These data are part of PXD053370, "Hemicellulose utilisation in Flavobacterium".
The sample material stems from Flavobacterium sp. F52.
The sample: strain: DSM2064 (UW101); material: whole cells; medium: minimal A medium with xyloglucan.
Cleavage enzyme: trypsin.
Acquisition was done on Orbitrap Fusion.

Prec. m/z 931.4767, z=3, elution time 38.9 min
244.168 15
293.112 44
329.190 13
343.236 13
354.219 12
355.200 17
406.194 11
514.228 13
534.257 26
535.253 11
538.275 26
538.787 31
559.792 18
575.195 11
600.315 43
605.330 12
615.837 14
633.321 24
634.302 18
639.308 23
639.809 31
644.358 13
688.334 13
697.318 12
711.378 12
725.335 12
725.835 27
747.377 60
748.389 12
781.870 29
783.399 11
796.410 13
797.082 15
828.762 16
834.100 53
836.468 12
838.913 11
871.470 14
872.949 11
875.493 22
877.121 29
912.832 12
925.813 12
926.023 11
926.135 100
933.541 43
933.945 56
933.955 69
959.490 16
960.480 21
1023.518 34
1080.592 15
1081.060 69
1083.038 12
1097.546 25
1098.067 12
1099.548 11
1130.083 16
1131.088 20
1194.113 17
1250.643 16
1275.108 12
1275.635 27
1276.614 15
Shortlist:
#1 YEIQVNKLEILGDSDAEKFPMQPK 0.99
Chemical formula: C125H198N30O40S
Calculated mass: 2791.4102 Da
Precursor neutral mass: 2791.408 Da
Order taken from the database: K7-I10, G12-D13, S14-D15, A16-E17, P20-Q22, P23-K24
Assignments: {"244.168": "y2", "600.315": "y5", "875.493": "y7", "538.275": "y9++", "639.308": "y11++", "725.335": "y13++", "781.870": "y14++", "1130.083": "y20++", "1194.113": "y21++", "796.410": "y21+++", "1250.643": "y22++", "834.100": "y22+++", "877.121": "y23+++", "293.112": "b2", "406.194": "b3", "534.257": "b4", "633.321": "b5", "747.377": "b6", "615.837": "b10++", "959.490": "b17++", "1023.518": "b18++", "1275.108": "b22++", "355.200": "y3-NH3", "605.330": "a5", "925.813": "p-NH3+++", "639.809": "y11++ M+1"}